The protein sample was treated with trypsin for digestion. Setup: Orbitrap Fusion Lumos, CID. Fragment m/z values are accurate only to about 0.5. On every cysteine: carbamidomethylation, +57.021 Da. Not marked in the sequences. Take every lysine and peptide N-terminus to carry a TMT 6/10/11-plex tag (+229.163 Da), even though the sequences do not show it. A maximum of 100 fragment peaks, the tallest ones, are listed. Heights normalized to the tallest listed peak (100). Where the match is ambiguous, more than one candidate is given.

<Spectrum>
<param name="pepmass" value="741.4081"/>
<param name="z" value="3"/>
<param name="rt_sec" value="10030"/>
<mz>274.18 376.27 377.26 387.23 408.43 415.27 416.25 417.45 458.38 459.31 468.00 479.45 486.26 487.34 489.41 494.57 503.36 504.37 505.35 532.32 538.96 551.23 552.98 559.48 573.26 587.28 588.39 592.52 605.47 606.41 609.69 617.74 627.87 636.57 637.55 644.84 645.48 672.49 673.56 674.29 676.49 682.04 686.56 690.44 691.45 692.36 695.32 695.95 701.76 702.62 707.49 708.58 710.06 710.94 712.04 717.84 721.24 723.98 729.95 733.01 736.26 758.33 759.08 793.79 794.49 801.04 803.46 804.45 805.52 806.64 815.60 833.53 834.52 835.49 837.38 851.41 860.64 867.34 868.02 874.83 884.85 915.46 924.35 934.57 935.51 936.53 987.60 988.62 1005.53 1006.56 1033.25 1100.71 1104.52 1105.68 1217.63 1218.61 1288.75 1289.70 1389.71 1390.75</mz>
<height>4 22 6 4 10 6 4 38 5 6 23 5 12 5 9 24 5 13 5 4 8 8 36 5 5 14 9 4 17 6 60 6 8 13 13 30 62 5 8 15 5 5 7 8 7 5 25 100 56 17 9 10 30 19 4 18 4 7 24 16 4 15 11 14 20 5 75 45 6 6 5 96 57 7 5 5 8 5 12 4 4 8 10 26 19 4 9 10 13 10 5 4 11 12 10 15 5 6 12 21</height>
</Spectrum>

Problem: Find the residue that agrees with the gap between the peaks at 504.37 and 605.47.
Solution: Delta = 101.10; match: threonine (T) (residue mass 101.05).

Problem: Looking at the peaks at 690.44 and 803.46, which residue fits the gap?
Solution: The gap is 113.02, which matches leucine or isoleucine (L/I), residue mass 113.08.

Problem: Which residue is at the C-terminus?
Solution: K, that is, lysine.

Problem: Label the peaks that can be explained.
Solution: y1 at 376.27; y2 at 504.37; y3 at 605.47; y5 at 833.53; y5++ at 417.45; y6 at 934.57; y6++ at 468.00; y7 at 1005.53; y7++ at 503.36; b4 at 690.44; b5 at 803.46; b8 at 1104.52; b8++ at 552.98; b9 at 1217.63; b9++ at 609.69; b10 at 1288.75; b10++ at 644.84; b11 at 1389.71; b11++ at 695.32; b15++ at 924.35; y5-H2O at 815.60; y7-H2O at 987.60; y7-NH3 at 988.62; y8-H2O at 1100.71; b2-H2O at 486.26; b3-H2O at 573.26; y1 M+1 at 377.26; y2 M+1 at 505.35; y3 M+1 at 606.41; b5 M+1 at 804.45; y5 M+1 at 834.52; y6 M+1 at 935.51; y7 M+1 at 1006.56

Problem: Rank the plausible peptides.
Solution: CNSVLPGFIATPMTQK
How sure: firm, 99%

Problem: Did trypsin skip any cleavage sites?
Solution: None present.